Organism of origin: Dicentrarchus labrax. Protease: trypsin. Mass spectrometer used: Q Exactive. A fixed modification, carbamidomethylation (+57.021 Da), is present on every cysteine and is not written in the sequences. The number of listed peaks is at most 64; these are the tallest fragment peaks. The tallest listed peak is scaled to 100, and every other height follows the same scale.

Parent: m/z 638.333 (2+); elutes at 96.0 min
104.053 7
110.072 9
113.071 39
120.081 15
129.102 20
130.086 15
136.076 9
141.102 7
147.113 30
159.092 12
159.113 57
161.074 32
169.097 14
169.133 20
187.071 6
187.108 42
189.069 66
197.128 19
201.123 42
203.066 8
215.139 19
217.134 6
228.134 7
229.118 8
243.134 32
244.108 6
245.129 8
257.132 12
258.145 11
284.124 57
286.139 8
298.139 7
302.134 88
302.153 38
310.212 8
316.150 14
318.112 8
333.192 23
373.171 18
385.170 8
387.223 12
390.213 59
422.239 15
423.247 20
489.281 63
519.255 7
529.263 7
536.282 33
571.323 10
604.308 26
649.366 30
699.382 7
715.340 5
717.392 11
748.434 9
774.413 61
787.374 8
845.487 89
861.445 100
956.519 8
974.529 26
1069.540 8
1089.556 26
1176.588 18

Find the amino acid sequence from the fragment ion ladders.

Precursor m/z 638.333, charge 2+, neutral mass 1274.651 Da.

y series, reading in from the C-terminus, initial value water plus a proton (19.018):
y1 147.113: +128.095 = K
y2 333.192: +186.079 = W
y3 390.213: +57.021 = G
y4 489.281: +99.068 = V
y5 604.308: +115.027 = D
y6 717.392: +113.084 = L/I
y7 774.413: +57.021 = G
y8 861.445: +87.032 = S
y9 974.529: +113.084 = L/I
y10 1089.556: +115.027 = D
y11 1176.588: +87.032 = S
Between the last y ion and the whole peptide (MH+): 99.07 = V

b ladder (N-terminus first), start = proton (1.007):
b2 187.108: +186.101 = a gap that fits S + V (order open)
b3 302.134: +115.026 = D

We match the spectrum to VSDLSGLDVGWK, calculated mass 1274.651 Da. The ladders do not distinguish L from I.

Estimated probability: 0.99
Fragment annotation: 129.102 y_1-H2O, 130.086 y_1-NH3, 147.113 y_1, 159.092 W immonium, 159.113 a_2, 169.097 b_2-H2O, 187.108 b_2, 201.123 internal LS, 203.066 internal SD, 229.118 internal DL, 244.108 internal GW, 258.145 internal LSG, 284.124 b_3-H2O, 286.139 internal GLD, 298.139 internal SDL-H2O, 302.134 b_3, 316.150 internal SDL, 333.192 y_2, 373.171 internal DLSG, 390.213 y_3, 489.281 y_4, 536.282 y_10-H2O++, 604.308 y_5, 699.382 y_6-H2O, 717.392 y_6, 774.413 y_7, 861.445 y_8, 956.519 y_9-H2O, 974.529 y_9, 1089.556 y_10, 1176.588 y_11